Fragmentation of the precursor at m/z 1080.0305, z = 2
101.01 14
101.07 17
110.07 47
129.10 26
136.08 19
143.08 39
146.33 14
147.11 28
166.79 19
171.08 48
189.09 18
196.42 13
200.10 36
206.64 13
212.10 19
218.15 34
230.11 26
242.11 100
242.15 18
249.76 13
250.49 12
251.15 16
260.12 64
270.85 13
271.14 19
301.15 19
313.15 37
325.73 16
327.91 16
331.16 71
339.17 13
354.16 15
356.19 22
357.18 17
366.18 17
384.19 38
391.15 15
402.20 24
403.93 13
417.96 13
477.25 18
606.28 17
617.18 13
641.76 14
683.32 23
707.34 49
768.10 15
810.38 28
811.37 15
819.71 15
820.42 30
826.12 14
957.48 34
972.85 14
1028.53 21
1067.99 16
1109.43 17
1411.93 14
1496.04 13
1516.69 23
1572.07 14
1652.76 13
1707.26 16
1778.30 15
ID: TSAAAQLDELMAHLTEMQAK (very strong)
Modified residues: none; Formula: C90H151N25O32S2; Theoretical neutral mass: 2158.0398 Da; Precursor error: +3.1 ppm; Bond coverage: 12 of 19; Source protein: Leupaxin (LPXN, O60711); Location: 87-106; Taxon: Homo sapiens; Neutral mass: 2158.046 Da
Peak identities: 101.07 (imm. Q), 110.07 (imm. H), 129.10 (y1-H2O), 143.08 (internal-AA), 147.11 (y1), 171.08 (b2-H2O), 189.09 (b2), 200.10 (internal-AQ), 212.10 (internal-SAA-H2O), 218.15 (y2), 230.11 (internal-SAA), 242.11 (b3-H2O), 242.15 (internal-QL), 251.15 (internal-HL), 260.12 (b3), 271.14 (internal-AAQ), 301.15 (internal-SAAA), 313.15 (b4-H2O), 331.16 (b4), 357.18 (internal-QLD), 384.19 (b5-H2O), 402.20 (b5), 477.25 (y4), 606.28 (y5), 707.34 (y6), 820.42 (y7), 957.48 (y8), 1028.53 (y9)

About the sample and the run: The sample comes from Homo sapiens. Conditions of this sample: clinical group: histologically normal; time: adult; material: monocytes; extract: basic reversed-phase peptide fractionation; method: basic reversed-phase fractionation, LTQ Orbitrap Velos; fraction: 14. The proteins had been digested by trypsin. Fragmentation type: HCD.